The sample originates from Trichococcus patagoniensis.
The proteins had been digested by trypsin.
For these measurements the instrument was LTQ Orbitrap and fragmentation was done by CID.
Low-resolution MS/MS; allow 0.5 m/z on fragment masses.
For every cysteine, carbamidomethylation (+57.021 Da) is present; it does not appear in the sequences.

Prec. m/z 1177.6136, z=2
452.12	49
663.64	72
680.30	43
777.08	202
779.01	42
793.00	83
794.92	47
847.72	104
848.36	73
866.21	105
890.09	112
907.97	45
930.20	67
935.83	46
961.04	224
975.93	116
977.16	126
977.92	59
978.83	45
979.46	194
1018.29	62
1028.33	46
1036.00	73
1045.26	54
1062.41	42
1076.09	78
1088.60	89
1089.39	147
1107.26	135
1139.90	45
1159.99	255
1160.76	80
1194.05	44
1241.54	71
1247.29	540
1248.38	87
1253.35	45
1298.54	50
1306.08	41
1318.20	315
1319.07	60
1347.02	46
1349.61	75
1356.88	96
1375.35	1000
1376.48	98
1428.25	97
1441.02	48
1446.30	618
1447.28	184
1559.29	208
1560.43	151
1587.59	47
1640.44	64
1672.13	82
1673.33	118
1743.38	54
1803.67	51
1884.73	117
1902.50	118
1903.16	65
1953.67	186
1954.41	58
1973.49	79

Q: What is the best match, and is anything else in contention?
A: {"ISVTPIALIAGASDDTDYVAYAK": "99%"}

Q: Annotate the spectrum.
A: 1375.35 (y13), 1446.30 (y14), 1247.29 (y11), 1318.20 (y12), 1559.29 (y15), 777.08 (b8-18), 979.46 (b10), 1953.67 (y19), 1447.28 (y14 isotope), 1560.43 (y15 isotope), 1089.39 (b12-18), 1107.26 (b12), 977.16 (y19^2+), 1902.50 (b19), 1884.73 (b19-18), 890.09 (b9-18), 1376.48 (y13 isotope), 1428.25 (y14-18), 1248.38 (y11 isotope), 930.20 (y8), 1640.44 (b17), 1018.29 (b11-18), 1319.07 (y12 isotope), 1743.38 (y17), 1045.26 (y9), 1803.67 (b18), 452.12 (y4)

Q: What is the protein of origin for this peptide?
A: UPF0210 protein C8U37_111108 (C8U37_111108, A0A2T5IJL5), residues 76 to 98.